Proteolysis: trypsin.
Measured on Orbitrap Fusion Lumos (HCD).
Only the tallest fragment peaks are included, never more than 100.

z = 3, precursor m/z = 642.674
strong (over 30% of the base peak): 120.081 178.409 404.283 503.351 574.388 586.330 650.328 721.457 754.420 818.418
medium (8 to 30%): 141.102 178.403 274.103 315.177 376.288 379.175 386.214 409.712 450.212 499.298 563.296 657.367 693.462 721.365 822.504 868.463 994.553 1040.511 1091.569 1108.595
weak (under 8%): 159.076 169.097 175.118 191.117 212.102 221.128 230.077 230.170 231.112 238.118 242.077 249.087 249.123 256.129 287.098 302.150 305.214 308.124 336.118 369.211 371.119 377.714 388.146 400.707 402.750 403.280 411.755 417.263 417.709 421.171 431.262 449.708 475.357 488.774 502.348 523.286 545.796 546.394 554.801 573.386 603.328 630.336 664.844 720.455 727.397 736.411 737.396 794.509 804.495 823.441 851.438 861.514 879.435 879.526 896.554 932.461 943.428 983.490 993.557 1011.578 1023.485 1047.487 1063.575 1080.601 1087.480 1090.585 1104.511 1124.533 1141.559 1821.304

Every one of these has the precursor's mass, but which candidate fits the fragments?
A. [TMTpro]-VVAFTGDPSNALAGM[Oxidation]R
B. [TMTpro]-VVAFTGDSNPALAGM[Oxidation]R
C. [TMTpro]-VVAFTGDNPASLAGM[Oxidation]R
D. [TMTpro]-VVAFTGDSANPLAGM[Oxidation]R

C: [TMTpro]-VVAFTGDNPASLAGM[Oxidation]R.

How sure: confident, 99%
Annotated peaks: 120.081 imm(F); 141.102 int PA-CO; 159.076 int TG; 169.097 int PA; 175.118 y1+; 212.102 int NP; 221.128 int FT-CO; 230.077 int DN; 231.112 int FT-H2O; 238.118 int PAS-H2O; 249.123 int FT; 256.129 int PAS; 274.103 int TGD; 287.098 int GDN; 305.214 intact tag; 315.177 y3-CH4SO+; 369.211 int PASL; 376.288 a1+; 377.714 y8-CH4SO++; 379.175 y3+; 386.214 y4-CH4SO+; 388.146 int TGDN; 400.707 y8-H2O++; 404.283 b1+; 409.712 y8++; 421.171 int FTGD; 450.212 y4+; 475.357 a2+; 499.298 y5-CH4SO+; 503.351 b2+; 546.394 a3+; 563.296 y5+; 574.388 b3+; 586.330 y6-CH4SO+; 650.328 y6+; 657.367 y7-CH4SO+; 693.462 a4+; 721.365 y7+; 721.457 b4+; 754.420 y8-CH4SO+; 794.509 a5+; 804.495 b5-H2O+; 818.418 y8+; 822.504 b5+; 861.514 b6-H2O+; 868.463 y9-CH4SO+; 879.526 b6+; 932.461 y9+; 983.490 y10-CH4SO+; 994.553 b7+; 1040.511 y11-CH4SO+; 1047.487 y10+; 1080.601 a8+; 1087.480 y11-NH3+; 1090.585 b8-H2O+; 1091.569 b8-NH3+; 1104.511 y11+; 1108.595 b8+; 1141.559 y12-CH4SO+